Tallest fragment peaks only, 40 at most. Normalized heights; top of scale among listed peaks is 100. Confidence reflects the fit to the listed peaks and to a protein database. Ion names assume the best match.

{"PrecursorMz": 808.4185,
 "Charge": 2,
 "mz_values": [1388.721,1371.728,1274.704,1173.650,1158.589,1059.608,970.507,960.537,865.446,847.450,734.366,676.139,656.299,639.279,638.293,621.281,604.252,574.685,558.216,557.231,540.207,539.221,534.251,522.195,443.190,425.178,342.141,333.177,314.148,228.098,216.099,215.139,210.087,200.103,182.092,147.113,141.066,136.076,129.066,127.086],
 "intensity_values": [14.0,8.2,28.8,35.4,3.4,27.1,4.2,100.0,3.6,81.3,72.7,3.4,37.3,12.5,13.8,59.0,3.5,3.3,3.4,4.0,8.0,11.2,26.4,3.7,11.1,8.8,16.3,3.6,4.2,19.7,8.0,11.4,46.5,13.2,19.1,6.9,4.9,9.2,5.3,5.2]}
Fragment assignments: 129.066 -> a1+, 147.113 -> y1+, 200.103 -> a2+, 210.087 -> b2-H2O+, 216.099 -> NT internal, 228.098 -> b2+, 314.148 -> a3+, 333.177 -> y3+, 342.141 -> b3+, 425.178 -> b4-H2O+, 443.190 -> b4+, 534.251 -> y5+, 539.221 -> b5-H2O+, 540.207 -> b5-NH3+, 557.231 -> b5+, 604.252 -> y6-NH3+, 621.281 -> y6+, 638.293 -> b6-H2O+, 639.279 -> b6-NH3+, 656.299 -> b6+, 734.366 -> y7+, 847.450 -> y8+, 865.446 -> b8-NH3+, 960.537 -> y9+, 1059.608 -> y10+, 1173.650 -> y11+, 1274.704 -> y12+, 1371.728 -> y13-NH3+, 1388.721 -> y13+
Best hit: (+42.01)-NANTNVIILSSNGEK
Chance of being right: 60%
Not ruled out: something unlisted (40%)
Observed mass: 1614.822 Da

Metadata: Biological source: Flavobacterium johnsoniae. Cells cross-linked with DSSO, lysed in DDM, anti-GFP agarose pull-down, short SDS-PAGE stacking, in-gel trypsin digest; nanoLC C18 50 cm, Q Exactive Plus, data-dependent top-10 HCD, label-free quantification. Sample conditions: strain: CJ1827 (streptomycin-resistant derivative of ATCC 17061); material: cell lysate; medium: Casitone Yeast Extract (CYE); extract: anti-GFP co-immunoprecipitation after DSSO cross-linking. Cleavage enzyme: trypsin. Instrument: Q Exactive Plus. Peaks come from MaxQuant's processed lists, in which most multiply charged fragments are given as 1+.